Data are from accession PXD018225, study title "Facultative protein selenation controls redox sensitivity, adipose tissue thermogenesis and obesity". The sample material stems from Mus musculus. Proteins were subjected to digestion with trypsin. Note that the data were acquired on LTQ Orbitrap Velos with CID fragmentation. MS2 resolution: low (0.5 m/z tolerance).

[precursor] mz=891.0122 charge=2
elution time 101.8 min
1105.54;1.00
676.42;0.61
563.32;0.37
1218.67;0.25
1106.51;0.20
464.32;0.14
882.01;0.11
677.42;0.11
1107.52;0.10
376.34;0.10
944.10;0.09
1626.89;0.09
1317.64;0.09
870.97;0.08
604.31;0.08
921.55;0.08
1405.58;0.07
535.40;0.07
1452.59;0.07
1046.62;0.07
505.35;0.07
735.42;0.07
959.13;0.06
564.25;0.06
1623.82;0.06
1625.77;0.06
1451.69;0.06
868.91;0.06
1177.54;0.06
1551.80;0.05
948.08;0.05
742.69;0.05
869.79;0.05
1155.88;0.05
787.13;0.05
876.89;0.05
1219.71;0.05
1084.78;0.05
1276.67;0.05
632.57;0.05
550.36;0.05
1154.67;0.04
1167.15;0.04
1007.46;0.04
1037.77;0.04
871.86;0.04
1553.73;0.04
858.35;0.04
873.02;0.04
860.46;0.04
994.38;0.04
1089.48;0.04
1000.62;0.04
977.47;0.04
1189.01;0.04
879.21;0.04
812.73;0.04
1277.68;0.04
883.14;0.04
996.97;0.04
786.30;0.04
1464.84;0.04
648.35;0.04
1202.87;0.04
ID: (tmt)-SFVLPSWMVEK(tmt)
Posterior probability: 0.99
Modified residues: a TMT 6/10/11-plex tag on the N-terminus and a TMT 6/10/11-plex tag on K11 | Elemental formula: C79[13C]8H135N15[15N]2O20S | Calculated monoisotopic mass: 1779.9999 Da | Error: +5.6 ppm | From protein: Deoxynucleotidyltransferase terminal-interacting protein 1 (Dnttip1, Q99LB0) | Organism: Mus musculus | Order not fixed by the main ion series: P5-S6
Peak assignments:
1105.54  y7
676.42  b4
563.32  b3
1218.67  y8
1106.51  y7 13C
464.32  b2
882.01  p-H2O++
677.42  b4 13C
376.34  y1
1317.64  y9
604.31  y3
921.55  y5
535.40  a3
1046.62  b7
505.35  y2
735.42  y4
564.25  b3 13C
1177.54  b8
1219.71  y8 13C
1276.67  b9
860.46  b6
1277.68  b9 13C
1464.84  y10
648.35  a4